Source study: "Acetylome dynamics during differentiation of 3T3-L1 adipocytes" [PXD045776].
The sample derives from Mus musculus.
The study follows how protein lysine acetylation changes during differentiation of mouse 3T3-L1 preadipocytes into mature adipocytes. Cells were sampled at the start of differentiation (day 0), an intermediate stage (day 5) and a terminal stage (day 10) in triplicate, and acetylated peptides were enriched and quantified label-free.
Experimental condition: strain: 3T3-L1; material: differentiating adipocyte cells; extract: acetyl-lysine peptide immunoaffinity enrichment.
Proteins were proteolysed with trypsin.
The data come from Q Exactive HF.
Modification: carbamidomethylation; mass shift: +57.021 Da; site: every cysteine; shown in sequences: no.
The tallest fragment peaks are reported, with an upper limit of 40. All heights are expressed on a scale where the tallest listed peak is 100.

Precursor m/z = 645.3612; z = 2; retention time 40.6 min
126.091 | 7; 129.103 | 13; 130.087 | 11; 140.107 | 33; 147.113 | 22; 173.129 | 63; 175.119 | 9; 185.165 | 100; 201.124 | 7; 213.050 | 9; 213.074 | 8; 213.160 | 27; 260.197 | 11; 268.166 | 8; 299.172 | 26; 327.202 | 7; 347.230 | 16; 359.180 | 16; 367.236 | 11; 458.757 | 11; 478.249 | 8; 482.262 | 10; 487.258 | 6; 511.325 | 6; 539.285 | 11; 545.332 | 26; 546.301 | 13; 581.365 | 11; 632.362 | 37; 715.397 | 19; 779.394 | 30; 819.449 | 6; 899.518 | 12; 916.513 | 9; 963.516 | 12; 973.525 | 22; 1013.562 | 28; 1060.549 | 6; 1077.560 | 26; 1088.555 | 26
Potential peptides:
1. VINK[Propionyl]M[Oxidation]SPTSLK (fairly high)
Molecular formula: C56H100N14O18S
Explained intensity: 71%
Backbone bonds with an ion: 8 of 10
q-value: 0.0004
Taxon: Mus musculus
Precursor neutral mass: 1288.708 Da
Fragment ions: [(129.103, "y1-H2O"), (130.087, "y1-NH3"), (147.113, "y1"), (173.129, "SL-CO internal"), (185.165, "a2"), (201.124, "SL internal"), (213.160, "b2"), (260.197, "y2"), (299.172, "NK[Propionyl] internal"), (327.202, "b3"), (347.230, "y3"), (482.262, "y8^2"), (511.325, "b4"), (539.285, "y9^2"), (545.332, "y5"), (632.362, "y6"), (715.397, "y7-CH4SO"), (779.394, "y7"), (899.518, "y8-CH4SO"), (963.516, "y8"), (1013.562, "y9-CH4SO"), (1077.560, "y9")]